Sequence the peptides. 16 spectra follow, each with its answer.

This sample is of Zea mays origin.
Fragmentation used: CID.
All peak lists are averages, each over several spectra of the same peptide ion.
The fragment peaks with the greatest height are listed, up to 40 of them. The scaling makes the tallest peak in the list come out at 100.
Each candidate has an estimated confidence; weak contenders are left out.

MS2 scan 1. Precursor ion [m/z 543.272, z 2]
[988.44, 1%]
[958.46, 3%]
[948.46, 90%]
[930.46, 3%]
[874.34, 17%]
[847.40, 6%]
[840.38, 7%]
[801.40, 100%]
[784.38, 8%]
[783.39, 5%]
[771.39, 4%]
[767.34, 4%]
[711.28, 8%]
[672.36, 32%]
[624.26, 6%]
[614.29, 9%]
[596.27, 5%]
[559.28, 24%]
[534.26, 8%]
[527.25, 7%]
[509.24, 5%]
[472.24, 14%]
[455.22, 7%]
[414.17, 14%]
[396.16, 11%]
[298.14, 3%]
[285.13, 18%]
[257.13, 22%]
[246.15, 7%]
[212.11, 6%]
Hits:
* HFELSPEAR [0.99]
Intensity explained: 86%
Residues the ladder does not order: P6-E7, A8-R9
Identified fragments: y2 (246.15) | a2 (257.13) | b2 (285.13) | int PEA (298.14) | b3-H2O (396.16) | b3 (414.17) | y4-NH3 (455.22) | y4 (472.24) | b4-H2O (509.24) | b4 (527.25) | parent-H2O²⁺ (534.26) | y5 (559.28) | b5-H2O (596.27) | b5 (614.29) | y6 (672.36) | y7-H2O (783.39) | y7 (801.40) | b7 (840.38) | y8-H2O (930.46) | y8 (948.46)

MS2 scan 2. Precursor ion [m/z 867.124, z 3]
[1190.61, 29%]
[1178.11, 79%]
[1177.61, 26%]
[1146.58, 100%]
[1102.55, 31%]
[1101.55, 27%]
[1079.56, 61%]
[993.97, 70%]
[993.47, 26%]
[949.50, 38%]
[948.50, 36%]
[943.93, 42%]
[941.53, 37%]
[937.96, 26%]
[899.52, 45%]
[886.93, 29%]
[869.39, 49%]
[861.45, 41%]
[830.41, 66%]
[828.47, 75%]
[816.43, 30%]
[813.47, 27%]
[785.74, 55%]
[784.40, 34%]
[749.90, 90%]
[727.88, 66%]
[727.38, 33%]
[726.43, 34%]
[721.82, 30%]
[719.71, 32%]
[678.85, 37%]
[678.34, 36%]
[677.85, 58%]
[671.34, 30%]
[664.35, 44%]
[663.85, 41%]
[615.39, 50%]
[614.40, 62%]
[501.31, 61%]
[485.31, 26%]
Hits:
* IKELLESQC[Carbamidomethyl]PGVVSC[Carbamidomethyl]ADVLALAAR [0.99]
Intensity explained: 54%
Residues the ladder does not order: I1-E6, P10-V12, S14-C15, A20-A22, A23-R24
Identified fragments: y5 (501.31) | y6 (614.40) | y13-H2O²⁺ (663.85) | y13-NH3²⁺ (664.35) | b12²⁺ (677.85) | b12²⁺ isotope (678.34) | b12²⁺ 2nd isotope (678.85) | b6 (726.43) | b13²⁺ (727.38) | y15²⁺ (749.90) | b7 (813.47) | y8 (828.47) | parent-NH3³⁺ (861.45) | y9 (899.52) | b8 (941.53) | b17²⁺ (943.93) | b18²⁺ (993.47) | b9 (1101.55) | b9 isotope (1102.55) | y11 (1146.58) | b22²⁺ (1177.61)

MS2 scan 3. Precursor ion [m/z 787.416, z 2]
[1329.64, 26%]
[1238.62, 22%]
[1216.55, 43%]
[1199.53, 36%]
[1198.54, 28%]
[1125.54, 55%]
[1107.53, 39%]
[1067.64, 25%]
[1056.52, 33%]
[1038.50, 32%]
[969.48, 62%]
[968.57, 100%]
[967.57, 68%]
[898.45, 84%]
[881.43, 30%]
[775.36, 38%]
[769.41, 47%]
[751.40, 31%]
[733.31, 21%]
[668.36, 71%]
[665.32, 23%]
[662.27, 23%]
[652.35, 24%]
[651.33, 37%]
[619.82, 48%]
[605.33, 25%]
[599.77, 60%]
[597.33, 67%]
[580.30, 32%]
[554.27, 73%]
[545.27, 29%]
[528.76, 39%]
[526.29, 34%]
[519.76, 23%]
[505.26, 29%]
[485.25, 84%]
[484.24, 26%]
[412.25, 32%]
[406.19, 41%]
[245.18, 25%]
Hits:
* INAINAATEASC[Carbamidomethyl]LIL [0.99]
Intensity explained: 48%
Residues the ladder does not order: I1-I4
Identified fragments: y2 (245.18) | b4 (412.25) | b5 (526.29) | b6-NH3 (580.30) | b6 (597.33) | y5 (605.33) | b7-NH3 (651.33) | b7-NH3 isotope (652.35) | b7 (668.36) | b8-H2O (751.40) | b8 (769.41) | b9-NH3 (881.43) | b9 (898.45) | b10 (969.48) | b11-H2O (1038.50) | b11 (1056.52) | b12-H2O (1198.54) | b12-NH3 (1199.53) | b12 (1216.55) | b13 (1329.64)

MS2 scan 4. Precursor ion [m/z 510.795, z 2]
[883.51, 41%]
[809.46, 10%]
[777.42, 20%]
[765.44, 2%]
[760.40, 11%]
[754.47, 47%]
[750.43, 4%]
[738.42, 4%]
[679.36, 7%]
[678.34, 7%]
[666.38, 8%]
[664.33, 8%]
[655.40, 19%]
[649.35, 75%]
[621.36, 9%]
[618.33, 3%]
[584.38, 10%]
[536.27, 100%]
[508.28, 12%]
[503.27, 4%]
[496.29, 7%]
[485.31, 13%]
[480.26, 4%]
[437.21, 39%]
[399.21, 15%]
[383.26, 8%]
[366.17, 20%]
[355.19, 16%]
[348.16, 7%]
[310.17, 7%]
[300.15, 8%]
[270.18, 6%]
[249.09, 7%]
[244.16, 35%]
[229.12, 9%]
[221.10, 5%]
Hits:
* HEVAVIQPK [0.99]
Intensity explained: 84%
Residues the ladder does not order: P8-K9
Identified fragments: int EV (229.12) | y2 (244.16) | b2-H2O (249.09) | int VAV (270.18) | int EVA (300.15) | b3-H2O (348.16) | y3-NH3 (355.19) | b3 (366.17) | int VAVI (383.26) | b4 (437.21) | y4 (485.31) | a5 (508.28) | b5 (536.27) | y5 (584.38) | a6 (621.36) | b6 (649.35) | y6 (655.40) | y7 (754.47) | b7-NH3 (760.40) | b7 (777.42) | y8 (883.51)

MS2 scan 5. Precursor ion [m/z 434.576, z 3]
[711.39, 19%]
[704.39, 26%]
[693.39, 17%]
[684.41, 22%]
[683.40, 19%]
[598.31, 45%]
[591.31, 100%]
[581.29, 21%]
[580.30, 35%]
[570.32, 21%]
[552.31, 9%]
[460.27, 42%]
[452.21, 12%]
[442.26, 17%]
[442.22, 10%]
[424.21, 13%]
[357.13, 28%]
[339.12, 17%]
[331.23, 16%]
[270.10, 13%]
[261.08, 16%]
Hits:
* KLPDGSLMEIAK [0.90]
Intensity explained: 80%
Residues the ladder does not order: K1-S6, I10-K12
Identified fragments: int ME (261.08) | int PDG (270.10) | y3 (331.23) | int PDGS (357.13) | y4-H2O (442.26) | y4 (460.27) | a6 (570.32) | b6-H2O (580.30) | y5 (591.31) | b6 (598.31) | a7 (683.40) | b7-H2O (693.39) | y6 (704.39) | b7 (711.39)

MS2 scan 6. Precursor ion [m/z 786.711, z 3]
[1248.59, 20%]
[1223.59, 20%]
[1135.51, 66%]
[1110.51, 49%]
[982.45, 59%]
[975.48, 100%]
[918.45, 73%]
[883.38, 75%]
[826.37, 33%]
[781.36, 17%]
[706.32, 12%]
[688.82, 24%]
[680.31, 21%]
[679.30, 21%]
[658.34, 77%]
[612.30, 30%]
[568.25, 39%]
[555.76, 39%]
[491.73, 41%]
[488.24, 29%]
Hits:
* HPSEDLFGVQIC[Carbamidomethyl]GPYPDTVAR [0.90]
Intensity explained: 97%
Residues the ladder does not order: H1-L6, P14-Y15, P16-R21
Identified fragments: y9²⁺ (488.24) | b9²⁺ (491.73) | b10²⁺ (555.76) | y10²⁺ (568.25) | b11²⁺ (612.30) | y6 (658.34) | b6 (679.30) | y12-NH3²⁺ (680.31) | y12²⁺ (688.82) | b7 (826.37) | b8 (883.38) | y8 (918.45) | y9 (975.48) | b9 (982.45) | b10 (1110.51) | y10 (1135.51) | b11 (1223.59) | y11 (1248.59)

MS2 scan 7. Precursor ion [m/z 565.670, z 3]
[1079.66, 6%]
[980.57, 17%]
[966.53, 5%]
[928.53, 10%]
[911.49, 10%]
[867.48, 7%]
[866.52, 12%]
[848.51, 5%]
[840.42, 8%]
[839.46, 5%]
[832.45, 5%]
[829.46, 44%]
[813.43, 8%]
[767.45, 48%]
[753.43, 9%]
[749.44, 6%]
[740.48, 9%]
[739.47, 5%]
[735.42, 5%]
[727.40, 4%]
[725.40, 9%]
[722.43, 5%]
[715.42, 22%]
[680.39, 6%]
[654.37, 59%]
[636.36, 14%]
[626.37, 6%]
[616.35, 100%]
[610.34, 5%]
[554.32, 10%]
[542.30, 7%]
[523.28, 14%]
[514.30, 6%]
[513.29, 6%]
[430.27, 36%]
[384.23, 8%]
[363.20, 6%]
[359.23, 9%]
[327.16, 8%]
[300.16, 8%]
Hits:
* IPAGTTLLVNVWAIAR [0.90]
Intensity explained: 75%
Residues the ladder does not order: I1-L7, I14-R16
Identified fragments: y5-NH3²⁺ (300.16) | int PAGT (327.16) | y3 (359.23) | y4 (430.27) | b6-H2O (523.28) | y5 (616.35) | a7 (626.37) | b7-H2O (636.36) | b7 (654.37) | y6 (715.42) | a8 (739.47) | b8-H2O (749.44) | b8 (767.45) | y7 (829.46) | b9-H2O (848.51) | b9 (866.52) | y8-NH3 (911.49) | y8 (928.53) | b10 (980.57)

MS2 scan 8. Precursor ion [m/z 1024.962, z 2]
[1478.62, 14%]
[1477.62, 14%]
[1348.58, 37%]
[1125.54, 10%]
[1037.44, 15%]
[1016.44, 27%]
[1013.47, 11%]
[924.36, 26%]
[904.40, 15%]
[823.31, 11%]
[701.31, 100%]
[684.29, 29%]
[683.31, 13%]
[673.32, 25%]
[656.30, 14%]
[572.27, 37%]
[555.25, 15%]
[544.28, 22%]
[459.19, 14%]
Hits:
* GWTNIEPDVITC[Carbamidomethyl]EAC[Carbamidomethyl]GAR [0.90]
Intensity explained: 91%
Residues the ladder does not order: G1-N4, P7-V9, C12-R18
Identified fragments: b4 (459.19) | a5 (544.28) | b5-NH3 (555.25) | b5 (572.27) | a6 (673.32) | b6-H2O (683.31) | b6-NH3 (684.29) | b6 (701.31) | y7 (823.31) | y8 (924.36) | parent-NH3²⁺ (1016.44) | y9 (1037.44) | b10 (1125.54) | y12 (1348.58) | y13 (1477.62) | y13 isotope (1478.62)

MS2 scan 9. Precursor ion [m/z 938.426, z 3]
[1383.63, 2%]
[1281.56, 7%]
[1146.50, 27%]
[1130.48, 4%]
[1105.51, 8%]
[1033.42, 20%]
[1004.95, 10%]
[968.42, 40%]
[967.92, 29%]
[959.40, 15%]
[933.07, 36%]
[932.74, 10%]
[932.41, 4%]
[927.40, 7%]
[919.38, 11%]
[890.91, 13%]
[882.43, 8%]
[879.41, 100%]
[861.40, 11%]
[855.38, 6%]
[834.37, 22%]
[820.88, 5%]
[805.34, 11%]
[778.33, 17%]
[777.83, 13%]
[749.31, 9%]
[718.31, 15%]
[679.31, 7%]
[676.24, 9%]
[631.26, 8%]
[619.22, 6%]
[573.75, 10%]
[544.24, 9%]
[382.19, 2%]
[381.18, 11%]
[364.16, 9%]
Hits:
* HLEPSDSIPEYNDGILNNSSSYQPH [0.99]
Intensity explained: 85%
Residues the ladder does not order: H1-D6, S7-I8, P9-E10, Y11-D13, Q23-H25
Identified fragments: y3-NH3 (364.16) | y3 (381.18) | y4 (544.24) | y10²⁺ (573.75) | int PEYND (619.22) | y5 (631.26) | int PEYNDG (676.24) | b6 (679.31) | y6 (718.31) | b13²⁺ (749.31) | b14²⁺ (777.83) | b14²⁺ isotope (778.33) | y7 (805.34) | b15²⁺ (834.37) | b8-H2O (861.40) | b8 (879.41) | b16²⁺ (890.91) | y8 (919.38) | parent-H2O³⁺ (932.41) | parent-NH3³⁺ (932.74) | y17-NH3²⁺ (959.40) | y17²⁺ (967.92) | y17²⁺ isotope (968.42) | b18²⁺ (1004.95) | y9 (1033.42) | b10 (1105.51) | y10 (1146.50)

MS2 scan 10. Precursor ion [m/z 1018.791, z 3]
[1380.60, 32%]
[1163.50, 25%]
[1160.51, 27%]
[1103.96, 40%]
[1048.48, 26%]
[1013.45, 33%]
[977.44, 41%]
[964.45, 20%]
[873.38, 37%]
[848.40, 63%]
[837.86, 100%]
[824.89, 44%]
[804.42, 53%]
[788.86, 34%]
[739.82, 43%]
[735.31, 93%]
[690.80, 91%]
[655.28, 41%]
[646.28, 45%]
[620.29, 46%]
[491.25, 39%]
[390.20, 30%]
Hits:
* HLPSNAALC[Carbamidomethyl]ESEAPVADEDAELDETQSR [0.90]
Intensity explained: 83%
Residues the ladder does not order: H1-L8, E10-E12, P14-V15, A16-E18, D23-E24, Q26-R28
Identified fragments: y3 (390.20) | y4 (491.25) | b12-H2O²⁺ (646.28) | b12²⁺ (655.28) | b13²⁺ (690.80) | y6 (735.31) | b15²⁺ (788.86) | b8 (804.42) | y15²⁺ (837.86) | y7 (848.40) | y16²⁺ (873.38) | b9 (964.45) | y8 (977.44) | y9 (1048.48) | b21²⁺ (1103.96) | b22²⁺ (1160.51) | y10 (1163.50) | b13 (1380.60)

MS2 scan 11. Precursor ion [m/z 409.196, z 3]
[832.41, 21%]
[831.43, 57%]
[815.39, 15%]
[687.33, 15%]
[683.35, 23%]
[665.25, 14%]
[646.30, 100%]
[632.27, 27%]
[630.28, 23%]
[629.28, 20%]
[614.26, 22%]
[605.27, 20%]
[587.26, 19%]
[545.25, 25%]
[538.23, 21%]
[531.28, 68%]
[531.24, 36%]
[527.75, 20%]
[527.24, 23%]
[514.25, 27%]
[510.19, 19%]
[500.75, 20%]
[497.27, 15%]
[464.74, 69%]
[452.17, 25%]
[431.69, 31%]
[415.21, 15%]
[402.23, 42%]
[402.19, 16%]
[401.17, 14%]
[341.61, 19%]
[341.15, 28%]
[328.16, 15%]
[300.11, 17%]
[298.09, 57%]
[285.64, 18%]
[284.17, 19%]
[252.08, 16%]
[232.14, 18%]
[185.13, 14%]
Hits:
* HC[Carbamidomethyl]PGKDEQVR [0.99]
Intensity explained: 45%
Residues the ladder does not order: H1-C2, Q8-R10
Identified fragments: b2 (298.09) | y3 (402.23) | b4 (452.17) | y8²⁺ (464.74) | y4-NH3 (514.25) | int PGKDE (527.24) | y4 (531.28) | y5-NH3 (629.28) | y5 (646.30) | y7 (831.43)

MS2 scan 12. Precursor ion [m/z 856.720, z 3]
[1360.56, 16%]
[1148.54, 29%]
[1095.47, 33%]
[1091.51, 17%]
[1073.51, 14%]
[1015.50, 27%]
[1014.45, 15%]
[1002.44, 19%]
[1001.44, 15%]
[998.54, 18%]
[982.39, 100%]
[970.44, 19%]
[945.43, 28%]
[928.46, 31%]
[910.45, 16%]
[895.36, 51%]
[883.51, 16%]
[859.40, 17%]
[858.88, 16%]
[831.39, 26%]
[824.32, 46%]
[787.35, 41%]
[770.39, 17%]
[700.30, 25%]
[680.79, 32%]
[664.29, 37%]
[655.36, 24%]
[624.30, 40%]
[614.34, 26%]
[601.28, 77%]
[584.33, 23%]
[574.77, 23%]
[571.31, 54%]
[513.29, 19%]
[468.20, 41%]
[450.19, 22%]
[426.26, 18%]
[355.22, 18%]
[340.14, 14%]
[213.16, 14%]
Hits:
* IQASGTC[Carbamidomethyl]INGADDGLLSAC[Carbamidomethyl]TWDSR [0.90]
Intensity explained: 37%
Residues the ladder does not order: I1-I8, A11-G14, T20-R24
Identified fragments: y11-H2O²⁺ (624.30) | y5 (664.29) | b7-H2O (700.30) | y6 (824.32) | b8 (831.39) | y7 (895.36) | b9 (945.43) | y8 (982.39) | b10 (1002.44) | y9 (1095.47) | b14 (1360.56)

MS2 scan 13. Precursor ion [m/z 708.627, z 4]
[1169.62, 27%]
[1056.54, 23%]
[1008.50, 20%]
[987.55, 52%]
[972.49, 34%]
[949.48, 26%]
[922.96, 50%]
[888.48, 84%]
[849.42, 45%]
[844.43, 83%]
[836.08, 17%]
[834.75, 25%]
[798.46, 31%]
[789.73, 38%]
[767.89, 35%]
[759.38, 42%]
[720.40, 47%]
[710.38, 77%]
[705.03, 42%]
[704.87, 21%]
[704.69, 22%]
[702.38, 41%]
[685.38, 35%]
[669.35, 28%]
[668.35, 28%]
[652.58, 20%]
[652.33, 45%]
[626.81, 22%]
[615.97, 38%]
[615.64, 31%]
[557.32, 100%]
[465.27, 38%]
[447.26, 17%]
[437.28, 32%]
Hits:
* ILTHPGTPAVFYDHIFSHLQPEIAK [0.90]
Intensity explained: 80%
Residues the ladder does not order: I1-T3, P5-T7, P8-A9, H14-I15, F16-H18, P21-K25
Identified fragments: a4 (437.28) | b4-H2O (447.26) | b4 (465.27) | y5 (557.32) | y15³⁺ (615.64) | y15³⁺ isotope (615.97) | y22⁴⁺ (626.81) | y6-NH3 (668.35) | y6 (685.38) | b7-H2O (702.38) | y18³⁺ (704.69) | y18³⁺ isotope (705.03) | y12²⁺ (710.38) | b7 (720.40) | y13-NH3²⁺ (759.38) | y13²⁺ (767.89) | y21³⁺ (789.73) | y7 (798.46) | y14²⁺ (849.42) | b9 (888.48) | y15²⁺ (922.96) | y16²⁺ (972.49) | b10 (987.55) | b18-H2O²⁺ (1008.50) | y18²⁺ (1056.54) | y10 (1169.62)

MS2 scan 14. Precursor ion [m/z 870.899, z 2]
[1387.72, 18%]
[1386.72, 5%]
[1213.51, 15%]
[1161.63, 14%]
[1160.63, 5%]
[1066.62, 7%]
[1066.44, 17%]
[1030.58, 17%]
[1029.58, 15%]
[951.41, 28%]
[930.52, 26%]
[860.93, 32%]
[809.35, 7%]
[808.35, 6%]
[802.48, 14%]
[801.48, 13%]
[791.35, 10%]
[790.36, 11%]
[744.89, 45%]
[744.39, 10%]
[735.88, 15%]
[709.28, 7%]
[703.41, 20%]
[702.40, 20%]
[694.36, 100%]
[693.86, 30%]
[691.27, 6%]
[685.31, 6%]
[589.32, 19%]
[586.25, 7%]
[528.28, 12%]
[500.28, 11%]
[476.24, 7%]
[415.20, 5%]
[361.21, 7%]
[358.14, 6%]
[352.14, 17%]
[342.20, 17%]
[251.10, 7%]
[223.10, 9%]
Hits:
* IDLWFDPTADFHTY [0.90]
Intensity explained: 17%
Residues the ladder does not order: I1-L3, P7-Y14
Identified fragments: b3 (342.20) | a4 (500.28) | b4 (528.28) | b6 (790.36) | y8 (951.41) | y9 (1066.44) | y10 (1213.51)

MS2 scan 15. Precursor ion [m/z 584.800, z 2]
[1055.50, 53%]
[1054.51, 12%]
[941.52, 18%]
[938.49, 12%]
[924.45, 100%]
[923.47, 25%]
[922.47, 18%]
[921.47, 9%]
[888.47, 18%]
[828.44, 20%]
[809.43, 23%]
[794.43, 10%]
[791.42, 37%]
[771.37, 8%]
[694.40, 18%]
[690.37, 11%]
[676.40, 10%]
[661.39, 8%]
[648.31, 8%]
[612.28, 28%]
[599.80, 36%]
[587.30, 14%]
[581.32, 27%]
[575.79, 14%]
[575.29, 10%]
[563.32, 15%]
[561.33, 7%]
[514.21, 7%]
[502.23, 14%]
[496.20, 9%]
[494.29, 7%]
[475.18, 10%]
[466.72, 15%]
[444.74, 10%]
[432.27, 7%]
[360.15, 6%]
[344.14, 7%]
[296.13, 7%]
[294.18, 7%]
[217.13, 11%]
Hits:
* IMDDISTVFK [0.99]
Intensity explained: 50%
Residues the ladder does not order: T7-V8, F9-K10
Identified fragments: a2 (217.13) | y2 (294.18) | int DDI (344.14) | b3 (360.15) | b4 (475.18) | y4 (494.29) | y5-H2O (563.32) | parent-H2O²⁺ (575.79) | y5 (581.32) | y6-H2O (676.40) | y6 (694.40) | y7-H2O (791.42) | y7 (809.43) | y8 (924.45) | y9 (1055.50)

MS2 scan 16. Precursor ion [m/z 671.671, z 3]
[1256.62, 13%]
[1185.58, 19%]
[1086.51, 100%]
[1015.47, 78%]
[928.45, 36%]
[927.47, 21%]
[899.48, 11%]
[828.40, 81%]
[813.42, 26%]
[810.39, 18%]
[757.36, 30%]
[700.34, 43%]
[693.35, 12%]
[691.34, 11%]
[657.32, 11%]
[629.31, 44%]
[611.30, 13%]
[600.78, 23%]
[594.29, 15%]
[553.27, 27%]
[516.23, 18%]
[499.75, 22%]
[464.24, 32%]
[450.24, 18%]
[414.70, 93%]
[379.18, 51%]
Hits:
* HPHSGIQAVASDLFGYWK [0.99]
Intensity explained: 94%
Residues the ladder does not order: H1-G5, G15-K18
Identified fragments: b7²⁺ (379.18) | b8²⁺ (414.70) | b9²⁺ (464.24) | b10²⁺ (499.75) | b5 (516.23) | y4 (553.27) | b12²⁺ (600.78) | b6-H2O (611.30) | b6 (629.31) | b13²⁺ (657.32) | y5 (700.34) | b7 (757.36) | b8-H2O (810.39) | y6 (813.42) | b8 (828.40) | a9 (899.48) | b9 (927.47) | y7 (928.45) | y8 (1015.47) | y9 (1086.51) | y10 (1185.58) | y11 (1256.62)